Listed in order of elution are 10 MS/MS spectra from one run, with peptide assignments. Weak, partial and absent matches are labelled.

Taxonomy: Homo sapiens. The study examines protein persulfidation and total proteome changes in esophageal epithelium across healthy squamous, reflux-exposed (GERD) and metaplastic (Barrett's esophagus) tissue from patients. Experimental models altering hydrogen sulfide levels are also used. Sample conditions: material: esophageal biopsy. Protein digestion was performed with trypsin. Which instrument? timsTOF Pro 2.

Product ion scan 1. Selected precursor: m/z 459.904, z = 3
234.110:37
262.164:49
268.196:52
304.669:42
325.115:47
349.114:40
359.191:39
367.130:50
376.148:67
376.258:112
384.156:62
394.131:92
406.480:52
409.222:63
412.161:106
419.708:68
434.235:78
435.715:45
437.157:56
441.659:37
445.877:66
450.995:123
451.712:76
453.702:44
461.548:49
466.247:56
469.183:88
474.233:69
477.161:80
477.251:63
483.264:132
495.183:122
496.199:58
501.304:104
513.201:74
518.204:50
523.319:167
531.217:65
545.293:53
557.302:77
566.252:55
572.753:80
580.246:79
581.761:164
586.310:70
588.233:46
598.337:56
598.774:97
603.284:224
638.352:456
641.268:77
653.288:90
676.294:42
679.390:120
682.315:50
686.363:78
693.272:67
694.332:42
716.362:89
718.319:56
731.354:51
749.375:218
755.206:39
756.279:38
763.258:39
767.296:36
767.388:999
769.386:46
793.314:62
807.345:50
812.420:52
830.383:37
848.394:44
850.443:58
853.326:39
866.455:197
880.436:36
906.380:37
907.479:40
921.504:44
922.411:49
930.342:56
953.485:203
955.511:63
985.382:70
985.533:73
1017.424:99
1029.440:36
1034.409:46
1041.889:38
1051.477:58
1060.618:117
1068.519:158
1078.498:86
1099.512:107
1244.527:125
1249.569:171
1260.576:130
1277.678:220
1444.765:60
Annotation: no assignments
Peptide candidates: unknown

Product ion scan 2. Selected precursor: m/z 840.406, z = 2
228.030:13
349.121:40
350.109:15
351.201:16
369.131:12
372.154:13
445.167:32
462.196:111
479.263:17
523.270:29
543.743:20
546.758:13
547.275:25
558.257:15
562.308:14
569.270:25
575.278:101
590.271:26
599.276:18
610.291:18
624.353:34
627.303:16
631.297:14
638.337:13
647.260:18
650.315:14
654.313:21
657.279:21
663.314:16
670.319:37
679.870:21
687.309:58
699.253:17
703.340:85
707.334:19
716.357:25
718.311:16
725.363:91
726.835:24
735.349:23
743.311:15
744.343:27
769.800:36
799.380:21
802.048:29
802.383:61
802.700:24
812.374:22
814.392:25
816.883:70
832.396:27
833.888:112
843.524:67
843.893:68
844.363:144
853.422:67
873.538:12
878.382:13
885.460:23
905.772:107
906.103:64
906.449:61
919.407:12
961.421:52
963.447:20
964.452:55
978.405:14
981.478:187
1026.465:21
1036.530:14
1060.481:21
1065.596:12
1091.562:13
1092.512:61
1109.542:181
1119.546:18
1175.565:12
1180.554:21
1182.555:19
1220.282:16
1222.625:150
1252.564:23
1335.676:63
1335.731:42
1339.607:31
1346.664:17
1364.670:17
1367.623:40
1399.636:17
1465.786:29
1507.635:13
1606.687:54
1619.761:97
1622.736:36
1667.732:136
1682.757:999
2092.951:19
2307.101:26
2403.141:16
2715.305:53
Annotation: no assignments
Peptide candidates: unidentified

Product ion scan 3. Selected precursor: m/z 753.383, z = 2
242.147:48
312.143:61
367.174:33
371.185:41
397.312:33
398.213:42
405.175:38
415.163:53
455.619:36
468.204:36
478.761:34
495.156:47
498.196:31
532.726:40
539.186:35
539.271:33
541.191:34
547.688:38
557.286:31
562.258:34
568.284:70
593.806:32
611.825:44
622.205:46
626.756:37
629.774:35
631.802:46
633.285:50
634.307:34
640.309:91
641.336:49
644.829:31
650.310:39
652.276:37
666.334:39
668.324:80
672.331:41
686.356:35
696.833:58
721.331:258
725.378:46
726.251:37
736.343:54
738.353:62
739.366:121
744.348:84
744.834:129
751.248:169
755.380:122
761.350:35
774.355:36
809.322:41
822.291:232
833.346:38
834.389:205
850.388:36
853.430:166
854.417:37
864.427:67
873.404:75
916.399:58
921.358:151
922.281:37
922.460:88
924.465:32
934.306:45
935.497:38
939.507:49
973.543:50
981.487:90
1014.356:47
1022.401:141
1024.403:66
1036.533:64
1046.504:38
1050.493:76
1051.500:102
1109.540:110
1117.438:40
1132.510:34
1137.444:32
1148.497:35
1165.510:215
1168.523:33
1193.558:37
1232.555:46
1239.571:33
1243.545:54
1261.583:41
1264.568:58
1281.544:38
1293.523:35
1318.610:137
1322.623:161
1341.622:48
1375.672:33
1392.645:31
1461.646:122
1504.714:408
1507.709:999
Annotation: no assignments
Peptide candidates: unassigned

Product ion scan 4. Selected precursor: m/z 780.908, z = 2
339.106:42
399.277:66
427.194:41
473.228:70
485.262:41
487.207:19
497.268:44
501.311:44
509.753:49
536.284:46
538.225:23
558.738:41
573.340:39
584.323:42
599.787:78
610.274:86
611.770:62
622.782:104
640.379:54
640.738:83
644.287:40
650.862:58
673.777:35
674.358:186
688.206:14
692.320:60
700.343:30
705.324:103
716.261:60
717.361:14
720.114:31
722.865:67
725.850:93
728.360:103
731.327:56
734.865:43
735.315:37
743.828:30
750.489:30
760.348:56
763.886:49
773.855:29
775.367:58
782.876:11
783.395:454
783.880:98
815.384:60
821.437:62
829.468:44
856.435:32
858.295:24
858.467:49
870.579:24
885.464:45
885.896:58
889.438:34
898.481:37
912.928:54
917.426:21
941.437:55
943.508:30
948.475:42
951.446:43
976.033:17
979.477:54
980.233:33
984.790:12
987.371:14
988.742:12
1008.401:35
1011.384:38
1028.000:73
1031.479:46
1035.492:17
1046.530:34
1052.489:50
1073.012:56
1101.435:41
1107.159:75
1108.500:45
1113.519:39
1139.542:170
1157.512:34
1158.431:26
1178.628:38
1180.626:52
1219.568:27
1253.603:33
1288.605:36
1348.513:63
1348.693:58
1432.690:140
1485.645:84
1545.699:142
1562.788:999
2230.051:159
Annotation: no assignments
Peptide candidates: not identified

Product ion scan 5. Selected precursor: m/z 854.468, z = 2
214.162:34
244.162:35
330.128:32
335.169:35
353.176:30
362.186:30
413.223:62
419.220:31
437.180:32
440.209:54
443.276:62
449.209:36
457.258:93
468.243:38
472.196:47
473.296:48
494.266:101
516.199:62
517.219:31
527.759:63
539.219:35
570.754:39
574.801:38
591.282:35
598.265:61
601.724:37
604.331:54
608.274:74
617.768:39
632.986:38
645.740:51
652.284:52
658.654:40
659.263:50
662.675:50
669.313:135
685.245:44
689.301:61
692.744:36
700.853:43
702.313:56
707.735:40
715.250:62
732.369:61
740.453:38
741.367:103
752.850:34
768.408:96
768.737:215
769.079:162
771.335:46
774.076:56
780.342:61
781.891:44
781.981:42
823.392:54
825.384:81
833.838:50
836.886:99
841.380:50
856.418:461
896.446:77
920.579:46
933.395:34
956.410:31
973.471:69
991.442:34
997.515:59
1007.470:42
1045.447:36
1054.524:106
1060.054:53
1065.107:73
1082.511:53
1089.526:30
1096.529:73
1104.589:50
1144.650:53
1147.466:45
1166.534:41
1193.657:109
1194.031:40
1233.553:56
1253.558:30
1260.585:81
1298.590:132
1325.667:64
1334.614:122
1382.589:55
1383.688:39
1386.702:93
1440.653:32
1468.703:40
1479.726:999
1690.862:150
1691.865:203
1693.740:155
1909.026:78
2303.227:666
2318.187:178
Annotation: no assignments
Peptide candidates: no peptide assigned

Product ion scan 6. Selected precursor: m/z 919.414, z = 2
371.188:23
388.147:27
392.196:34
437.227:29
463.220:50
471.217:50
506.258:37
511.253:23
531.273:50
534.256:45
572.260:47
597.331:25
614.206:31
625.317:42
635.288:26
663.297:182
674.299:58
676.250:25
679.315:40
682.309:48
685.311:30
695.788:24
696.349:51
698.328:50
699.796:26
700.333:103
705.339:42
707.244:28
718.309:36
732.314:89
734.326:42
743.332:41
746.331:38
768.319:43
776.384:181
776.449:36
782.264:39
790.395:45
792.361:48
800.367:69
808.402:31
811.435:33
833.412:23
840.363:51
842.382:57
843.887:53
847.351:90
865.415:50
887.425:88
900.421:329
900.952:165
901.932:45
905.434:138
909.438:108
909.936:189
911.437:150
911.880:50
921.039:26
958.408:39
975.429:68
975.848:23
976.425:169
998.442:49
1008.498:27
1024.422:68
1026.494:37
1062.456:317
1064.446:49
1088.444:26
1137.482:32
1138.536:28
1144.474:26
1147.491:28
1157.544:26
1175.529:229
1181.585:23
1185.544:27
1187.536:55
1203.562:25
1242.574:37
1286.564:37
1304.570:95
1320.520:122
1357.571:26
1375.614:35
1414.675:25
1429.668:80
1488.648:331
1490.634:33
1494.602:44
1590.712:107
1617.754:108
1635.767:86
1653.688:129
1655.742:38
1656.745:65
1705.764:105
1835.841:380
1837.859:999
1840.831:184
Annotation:
663.30,b5
776.38,b6
800.37,b14-H2O++
975.43,y9
1062.46,y10
1175.53,y11
1617.75,b14
Peptide candidates:
* M[Oxidation]IHQHLSSRTHGSEDS - 50%
* something else - 50%

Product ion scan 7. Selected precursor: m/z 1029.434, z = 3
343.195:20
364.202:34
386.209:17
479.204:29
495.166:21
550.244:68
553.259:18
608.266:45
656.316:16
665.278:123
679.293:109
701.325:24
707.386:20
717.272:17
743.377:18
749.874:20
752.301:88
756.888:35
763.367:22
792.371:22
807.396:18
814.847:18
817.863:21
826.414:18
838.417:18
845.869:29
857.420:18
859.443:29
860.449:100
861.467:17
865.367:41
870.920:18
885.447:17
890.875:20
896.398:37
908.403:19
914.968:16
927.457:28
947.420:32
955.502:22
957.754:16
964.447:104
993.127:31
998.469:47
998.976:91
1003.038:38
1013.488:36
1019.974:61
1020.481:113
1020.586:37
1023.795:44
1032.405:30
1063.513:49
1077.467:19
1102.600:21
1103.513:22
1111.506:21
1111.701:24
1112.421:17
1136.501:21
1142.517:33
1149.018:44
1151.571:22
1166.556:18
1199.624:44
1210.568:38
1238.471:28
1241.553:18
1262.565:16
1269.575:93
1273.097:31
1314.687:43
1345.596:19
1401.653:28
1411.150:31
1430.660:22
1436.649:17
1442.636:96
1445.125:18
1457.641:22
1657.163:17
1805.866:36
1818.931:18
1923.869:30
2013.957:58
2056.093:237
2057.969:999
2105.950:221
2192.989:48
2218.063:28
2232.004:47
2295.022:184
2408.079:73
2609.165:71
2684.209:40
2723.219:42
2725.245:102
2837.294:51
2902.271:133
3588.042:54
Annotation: no assignments
Peptide candidates: no peptide assigned

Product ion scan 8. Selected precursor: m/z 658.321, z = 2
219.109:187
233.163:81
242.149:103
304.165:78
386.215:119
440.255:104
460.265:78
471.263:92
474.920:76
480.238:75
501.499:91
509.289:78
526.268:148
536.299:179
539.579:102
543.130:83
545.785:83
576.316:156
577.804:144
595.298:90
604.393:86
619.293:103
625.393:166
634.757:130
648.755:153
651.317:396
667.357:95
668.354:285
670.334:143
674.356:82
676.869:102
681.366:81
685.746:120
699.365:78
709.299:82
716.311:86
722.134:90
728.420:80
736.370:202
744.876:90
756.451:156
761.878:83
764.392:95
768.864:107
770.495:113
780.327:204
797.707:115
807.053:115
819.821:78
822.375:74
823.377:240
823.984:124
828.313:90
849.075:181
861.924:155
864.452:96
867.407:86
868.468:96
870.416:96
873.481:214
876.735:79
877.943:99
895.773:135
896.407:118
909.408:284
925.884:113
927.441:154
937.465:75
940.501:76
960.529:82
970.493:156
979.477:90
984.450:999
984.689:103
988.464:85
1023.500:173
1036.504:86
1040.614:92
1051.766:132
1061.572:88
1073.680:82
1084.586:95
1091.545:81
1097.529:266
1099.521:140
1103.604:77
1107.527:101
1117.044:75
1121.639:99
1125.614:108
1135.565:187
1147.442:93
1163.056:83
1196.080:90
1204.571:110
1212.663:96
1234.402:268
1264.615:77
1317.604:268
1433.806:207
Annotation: no assignments
Peptide candidates: no confident match

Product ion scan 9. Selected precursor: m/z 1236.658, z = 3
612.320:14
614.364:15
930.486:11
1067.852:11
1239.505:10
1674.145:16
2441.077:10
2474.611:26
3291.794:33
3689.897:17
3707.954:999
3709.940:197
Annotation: no assignments
Peptide candidates: no reliable match

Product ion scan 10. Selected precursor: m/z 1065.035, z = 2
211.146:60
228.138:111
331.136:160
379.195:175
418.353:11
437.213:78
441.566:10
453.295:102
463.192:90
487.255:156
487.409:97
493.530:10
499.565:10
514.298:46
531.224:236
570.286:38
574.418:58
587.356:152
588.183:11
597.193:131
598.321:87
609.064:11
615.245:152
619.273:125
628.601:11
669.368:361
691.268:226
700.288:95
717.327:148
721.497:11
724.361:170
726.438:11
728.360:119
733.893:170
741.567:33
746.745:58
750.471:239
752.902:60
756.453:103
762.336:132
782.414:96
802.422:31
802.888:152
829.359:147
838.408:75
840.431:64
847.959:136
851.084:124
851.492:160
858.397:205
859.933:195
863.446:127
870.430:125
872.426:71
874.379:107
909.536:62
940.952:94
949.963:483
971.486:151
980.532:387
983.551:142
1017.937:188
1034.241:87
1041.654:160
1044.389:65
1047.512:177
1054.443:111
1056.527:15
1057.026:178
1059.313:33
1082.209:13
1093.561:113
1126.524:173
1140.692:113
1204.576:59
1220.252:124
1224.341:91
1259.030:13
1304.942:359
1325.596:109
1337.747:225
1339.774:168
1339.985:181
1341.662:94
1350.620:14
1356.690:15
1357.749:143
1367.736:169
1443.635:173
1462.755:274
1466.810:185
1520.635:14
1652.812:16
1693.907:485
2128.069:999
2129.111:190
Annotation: no assignments
Peptide candidates: unassigned